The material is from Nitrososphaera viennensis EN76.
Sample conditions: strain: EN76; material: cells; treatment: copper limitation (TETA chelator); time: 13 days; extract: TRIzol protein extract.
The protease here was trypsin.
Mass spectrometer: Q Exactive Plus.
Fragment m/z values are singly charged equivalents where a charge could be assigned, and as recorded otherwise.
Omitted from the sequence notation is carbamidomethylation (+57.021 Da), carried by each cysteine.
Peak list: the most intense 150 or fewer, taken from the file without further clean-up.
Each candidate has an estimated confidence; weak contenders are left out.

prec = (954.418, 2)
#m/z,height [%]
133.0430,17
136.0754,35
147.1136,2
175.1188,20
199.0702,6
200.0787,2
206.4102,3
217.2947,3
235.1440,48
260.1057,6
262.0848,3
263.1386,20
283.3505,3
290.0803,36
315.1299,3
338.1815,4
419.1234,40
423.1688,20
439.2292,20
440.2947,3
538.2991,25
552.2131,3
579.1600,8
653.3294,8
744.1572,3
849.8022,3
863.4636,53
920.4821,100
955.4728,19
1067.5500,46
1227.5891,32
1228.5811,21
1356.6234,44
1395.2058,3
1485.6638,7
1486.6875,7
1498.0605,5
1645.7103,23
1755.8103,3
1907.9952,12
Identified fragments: 133.0430 immonium C(cam), 136.0754 immonium Y, 175.1188 y1, 235.1440 a2, 260.1057 internal VC, 262.0848 internal CE-CO, 263.1386 b2, 290.0803 internal CE, 338.1815 y2, 419.1234 internal CEE, 423.1688 b3, 439.2292 y3, 538.2991 y4, 552.2131 b4, 653.3294 y5, 863.4636 y7, 920.4821 y8, 1067.5500 y9, 1227.5891 y10, 1356.6234 y11, 1485.6638 y12, 1645.7103 y13
Possible identities: {"YVCEECFGPLDVTYR": 0.99}
Modifications: only the fixed ones
Elemental formula: C84H122N20O27S2
Share of listed intensity explained: 85%
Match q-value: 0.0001
Protein: Threonine synthase (thrC2, A0A060HT42)
Neutral mass: 1906.821 Da
Residues the ladder does not order: Y1-V2, P9-L10